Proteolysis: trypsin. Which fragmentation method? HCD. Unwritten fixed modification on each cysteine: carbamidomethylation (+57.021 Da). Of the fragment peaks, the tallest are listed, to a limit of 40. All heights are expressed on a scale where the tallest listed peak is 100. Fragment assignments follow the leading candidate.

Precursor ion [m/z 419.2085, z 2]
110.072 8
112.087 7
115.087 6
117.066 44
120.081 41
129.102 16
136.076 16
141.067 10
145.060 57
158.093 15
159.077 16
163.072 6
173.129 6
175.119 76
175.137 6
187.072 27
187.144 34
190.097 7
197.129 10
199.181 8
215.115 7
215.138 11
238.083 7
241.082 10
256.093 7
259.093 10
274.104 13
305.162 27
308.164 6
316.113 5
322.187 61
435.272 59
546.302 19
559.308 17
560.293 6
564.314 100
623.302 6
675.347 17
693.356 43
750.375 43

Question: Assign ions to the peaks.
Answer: 175.119 y1, 322.187 y2, 435.272 y3, 564.314 y4, 693.356 y5, 750.375 y6, 145.060 b2, 274.104 b3, 158.093 y1-NH3, 305.162 y2-NH3, 546.302 y4-H2O, 675.347 y5-H2O, 256.093 b3-H2O, 117.066 a2, 159.077 int. GE-CO, 187.072 int. GE, 241.082 int. EE-H2O, 259.093 int. EE, 316.113 int. GEE, 112.087 immonium R-NH3, 120.081 immonium F

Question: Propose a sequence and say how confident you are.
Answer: SGEEIFR (99%)

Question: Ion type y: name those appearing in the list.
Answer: y1, y2, y3, y4, y5 and y6.